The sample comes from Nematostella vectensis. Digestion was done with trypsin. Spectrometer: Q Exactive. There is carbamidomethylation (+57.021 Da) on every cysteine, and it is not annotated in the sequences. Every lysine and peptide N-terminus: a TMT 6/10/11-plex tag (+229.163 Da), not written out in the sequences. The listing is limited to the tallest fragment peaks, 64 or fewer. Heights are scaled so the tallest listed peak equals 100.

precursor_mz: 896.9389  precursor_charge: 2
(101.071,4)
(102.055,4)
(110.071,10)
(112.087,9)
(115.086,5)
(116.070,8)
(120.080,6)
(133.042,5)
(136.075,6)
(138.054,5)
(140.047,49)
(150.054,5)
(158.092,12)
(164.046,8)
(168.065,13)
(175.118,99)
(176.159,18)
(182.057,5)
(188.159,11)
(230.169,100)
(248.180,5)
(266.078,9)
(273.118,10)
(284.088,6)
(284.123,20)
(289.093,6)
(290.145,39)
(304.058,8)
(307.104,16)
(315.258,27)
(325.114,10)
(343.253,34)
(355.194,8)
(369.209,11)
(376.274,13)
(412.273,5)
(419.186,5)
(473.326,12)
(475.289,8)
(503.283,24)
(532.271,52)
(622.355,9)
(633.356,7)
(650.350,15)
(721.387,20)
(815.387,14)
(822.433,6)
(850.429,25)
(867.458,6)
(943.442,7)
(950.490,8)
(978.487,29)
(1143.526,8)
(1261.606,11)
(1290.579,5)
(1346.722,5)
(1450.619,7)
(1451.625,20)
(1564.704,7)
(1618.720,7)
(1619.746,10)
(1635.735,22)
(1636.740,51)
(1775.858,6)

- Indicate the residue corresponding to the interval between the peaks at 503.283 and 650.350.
  Between the peaks lies a gap of 147.067, matching phenylalanine (F), for which the residue mass is 147.068.

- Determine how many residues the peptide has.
  Number of residues: 13.

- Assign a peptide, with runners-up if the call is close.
  LCFAEQPADIEDR, 99%

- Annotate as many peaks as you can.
  101.07 imm. Q
102.06 imm. E
112.09 imm. R-NH3
120.08 imm. F
133.04 imm. C(cam)
158.09 y1-NH3
175.12 y1
230.17 cleaved tag
273.12 y2-NH3
284.12 int(PAD)
290.15 y2
315.26 a1
343.25 b1
419.19 y3
475.29 a2
503.28 b2
532.27 y4
622.36 a3
650.35 b3
721.39 b4
815.39 y7
822.43 a5
850.43 b5
943.44 y8
950.49 a6
978.49 b6
1143.53 y10
1261.61 b9
1290.58 y11
1450.62 y12

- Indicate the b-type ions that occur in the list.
  b1, b2, b3, b4, b5, b6 and b9.

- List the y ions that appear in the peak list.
  y1, y2, y3, y4, y7, y8, y10, y11 and y12.